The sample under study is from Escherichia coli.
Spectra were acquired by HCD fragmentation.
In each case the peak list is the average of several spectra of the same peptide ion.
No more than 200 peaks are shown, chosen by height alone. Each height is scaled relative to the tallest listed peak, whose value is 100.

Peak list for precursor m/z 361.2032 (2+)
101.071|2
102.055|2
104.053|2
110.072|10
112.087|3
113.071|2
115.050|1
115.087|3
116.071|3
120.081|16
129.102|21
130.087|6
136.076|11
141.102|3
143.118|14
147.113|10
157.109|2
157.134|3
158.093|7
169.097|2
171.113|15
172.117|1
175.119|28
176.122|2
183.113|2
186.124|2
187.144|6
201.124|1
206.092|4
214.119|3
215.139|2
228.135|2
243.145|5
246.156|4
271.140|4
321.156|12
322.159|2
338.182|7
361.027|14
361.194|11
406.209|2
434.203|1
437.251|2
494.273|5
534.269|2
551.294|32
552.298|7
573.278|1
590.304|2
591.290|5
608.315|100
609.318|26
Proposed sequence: LGGGVYR
Chance of being right: 99%
Mods: none
Calculated monoisotopic mass: 720.3919 Da
Bond coverage: 6 of 6
From protein: UDP-N-acetylglucosamine 1-carboxyvinyltransferase (murA, P0A749)
Protein's organism: Escherichia coli
Order not fixed by the main ion series: none
Annotation:
| m/z | ion |
|---|---|
| 608.315 | y(6) |
| 551.294 | y(5) |
| 175.119 | y(1) |
| 609.318 | y(6)+i |
| 171.113 | b(2) |
| 143.118 | a(2) |
| 321.156 | y(2)-NH3 |
| 136.076 | immonium Y |
| 552.298 | y(5)+i |
| 338.182 | y(2) |
| 158.093 | y(1)-NH3 |
| 494.273 | y(4) |
| 591.290 | y(6)-NH3 |
| 271.140 | int GGGV |
| 112.087 | immonium R-NH3 |
| 214.119 | int GGV |
| 437.251 | y(3) |
| 176.122 | y(1)+i |
| 322.159 | y(2)-NH3+i |
| 534.269 | y(5)-NH3 |
| 228.135 | b(3) |
| 157.109 | y(1)-H2O |
| 115.050 | int GG |
| 172.117 | b(2)+i |